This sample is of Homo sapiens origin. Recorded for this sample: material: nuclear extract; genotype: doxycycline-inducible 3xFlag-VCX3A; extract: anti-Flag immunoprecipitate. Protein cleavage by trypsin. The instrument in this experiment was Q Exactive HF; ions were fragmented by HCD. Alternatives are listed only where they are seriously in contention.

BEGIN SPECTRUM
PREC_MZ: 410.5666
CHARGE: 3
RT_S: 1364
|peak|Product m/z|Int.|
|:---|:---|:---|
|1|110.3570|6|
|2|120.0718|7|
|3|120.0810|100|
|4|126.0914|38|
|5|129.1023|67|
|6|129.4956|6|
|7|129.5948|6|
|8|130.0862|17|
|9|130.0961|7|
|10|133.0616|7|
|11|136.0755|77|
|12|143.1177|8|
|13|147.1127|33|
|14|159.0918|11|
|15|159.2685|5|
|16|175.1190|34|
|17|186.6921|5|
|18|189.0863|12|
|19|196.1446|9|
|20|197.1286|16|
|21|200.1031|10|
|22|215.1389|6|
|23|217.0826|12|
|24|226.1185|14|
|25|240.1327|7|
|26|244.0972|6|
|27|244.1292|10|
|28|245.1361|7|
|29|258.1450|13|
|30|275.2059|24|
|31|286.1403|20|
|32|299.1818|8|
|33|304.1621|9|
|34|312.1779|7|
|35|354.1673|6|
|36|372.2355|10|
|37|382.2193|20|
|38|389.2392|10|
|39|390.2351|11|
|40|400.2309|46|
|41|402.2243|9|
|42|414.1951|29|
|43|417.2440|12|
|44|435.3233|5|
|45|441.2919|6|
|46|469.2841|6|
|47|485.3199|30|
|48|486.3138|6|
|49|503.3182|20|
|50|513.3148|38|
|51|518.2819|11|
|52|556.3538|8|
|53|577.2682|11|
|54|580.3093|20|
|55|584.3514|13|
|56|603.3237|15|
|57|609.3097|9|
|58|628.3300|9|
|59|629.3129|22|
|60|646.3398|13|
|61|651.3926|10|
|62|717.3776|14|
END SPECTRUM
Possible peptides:
1. RAATLAQELEK, 99%
PTMs: none; Error: +0.3 ppm; Explained intensity: 39%; Backbone bonds with an ion: 7 of 10; Source protein: Structural maintenance of chromosomes protein 1A (SMC1A, Q14683); Location: 385-395; Precursor neutral mass: 1228.678 Da; Order not fixed by the main ion series: R1-A3, L9-E10
Explained peaks:
129.10: y1-H2O+
400.23: b4+
513.31: b5+
147.11: y1+
485.32: a5+
629.31: y5-NH3+
382.22: b4-H2O+
130.09: y1-NH3+
717.38: y6+
226.12: int. AAT-H2O
646.34: y5+
258.15: y2-H2O+
584.35: b6+
518.28: y4+
372.24: a4+
244.13: int. AAT
389.24: y3+
628.33: y5-H2O+
299.18: b3+
556.35: a6+